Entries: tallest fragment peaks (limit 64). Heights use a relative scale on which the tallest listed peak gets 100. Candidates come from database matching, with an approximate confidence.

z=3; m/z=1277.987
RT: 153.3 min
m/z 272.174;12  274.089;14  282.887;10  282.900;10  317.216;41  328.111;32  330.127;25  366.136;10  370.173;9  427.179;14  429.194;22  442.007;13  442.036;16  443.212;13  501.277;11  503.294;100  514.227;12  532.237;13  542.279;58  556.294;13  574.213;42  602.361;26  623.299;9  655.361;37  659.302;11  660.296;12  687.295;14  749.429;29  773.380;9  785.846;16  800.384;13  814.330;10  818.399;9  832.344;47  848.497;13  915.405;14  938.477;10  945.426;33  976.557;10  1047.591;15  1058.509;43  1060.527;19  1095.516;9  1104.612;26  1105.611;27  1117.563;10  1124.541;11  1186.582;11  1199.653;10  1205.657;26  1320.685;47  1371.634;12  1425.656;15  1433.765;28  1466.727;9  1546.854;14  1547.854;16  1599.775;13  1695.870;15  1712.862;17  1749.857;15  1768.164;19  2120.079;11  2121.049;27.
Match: LIAEEVPGEFTQGDLLPDDVM(+15.99)ILDTGAQVFVWIGK
P(correct): 0.99
Chemical formula: C175H271N39O55S | Share of listed intensity explained: 57% | Bond coverage: 18 of 34 | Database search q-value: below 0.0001 | Source protein: Scinderin like a (scinla, A0A671V536) | Precursor neutral mass: 3830.939 Da | Stretches of unproven order: L1-E5, P7-E9, F10-T11, Q12-L15, P17-M21, I33-K35
Labelled peaks: 317.216 is y3 | 503.294 is y4 | 602.361 is y5 | 749.429 is y6 | 848.497 is y7 | 976.557 is y8 | 1047.591 is y9 | 1104.612 is y10 | 1205.657 is y11 | 1320.685 is y12 | 1433.765 is y13 | 1546.854 is y14 | 1060.527 is y19++ | 556.294 is b5 | 655.361 is b6 | 938.477 is b9 | 1186.582 is b11 | 1599.775 is b15 | 1712.862 is b16 | 328.111 is int PDD | 330.127 is int AEE | 427.179 is int PDDV | 429.194 is int AEEV | 443.212 is int IAEE | 532.237 is int PGEFT | 574.213 is int PDDVM(+15.99) | 660.296 is int PGEFTQ | 687.295 is int PDDVM(+15.99)I | 1105.611 is y10 isotope | 1547.854 is y14 isotope

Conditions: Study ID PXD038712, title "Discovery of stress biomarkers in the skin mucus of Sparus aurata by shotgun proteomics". The sample originates from Sparus aurata. Cleaved with trypsin. The instrument in this experiment was Q Exactive.